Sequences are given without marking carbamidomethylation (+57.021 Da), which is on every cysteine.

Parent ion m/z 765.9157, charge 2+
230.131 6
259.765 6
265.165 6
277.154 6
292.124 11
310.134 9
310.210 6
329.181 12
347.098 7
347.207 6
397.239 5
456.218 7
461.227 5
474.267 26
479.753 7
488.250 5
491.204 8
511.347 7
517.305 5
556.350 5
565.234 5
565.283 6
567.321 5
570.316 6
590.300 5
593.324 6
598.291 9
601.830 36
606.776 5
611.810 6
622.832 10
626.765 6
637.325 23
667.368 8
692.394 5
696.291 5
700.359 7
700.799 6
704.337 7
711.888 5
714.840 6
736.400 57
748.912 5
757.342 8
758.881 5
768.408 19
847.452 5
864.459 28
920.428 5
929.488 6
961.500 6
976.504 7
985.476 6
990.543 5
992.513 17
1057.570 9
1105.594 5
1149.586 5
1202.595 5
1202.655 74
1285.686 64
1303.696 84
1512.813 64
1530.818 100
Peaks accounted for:
mz,ion
329.181,b3
474.267,y4
488.250,y8-NH3^2
593.324,y10-NH3^2
601.830,y10^2
637.325,y5
667.368,b6
700.359,y12-H2O^2
736.400,y6
864.459,y7
992.513,y8
1057.570,b9
1105.594,y9
1202.655,y10
1285.686,y11-H2O
1303.696,y11
1530.818,p
Suggested sequence: LNTPIQQVYQAQK
Match probability: 99%
Modified residues: none; Theoretical neutral mass: 1529.8202 Da; Matched intensity: 61%; Bond coverage: 8 of 12; From protein: OmpH-like outer membrane protein (CCNA_01991, A0A0H3C992); Residues: 144-156; Protein's organism: Caulobacter vibrioides

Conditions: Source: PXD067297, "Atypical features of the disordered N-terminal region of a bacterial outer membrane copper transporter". Source organism: Caulobacter vibrioides NA1000. Experimental condition: strain: NA1000; medium: PYE. The digestion used trypsin. The instrument in this experiment was timsTOF Pro.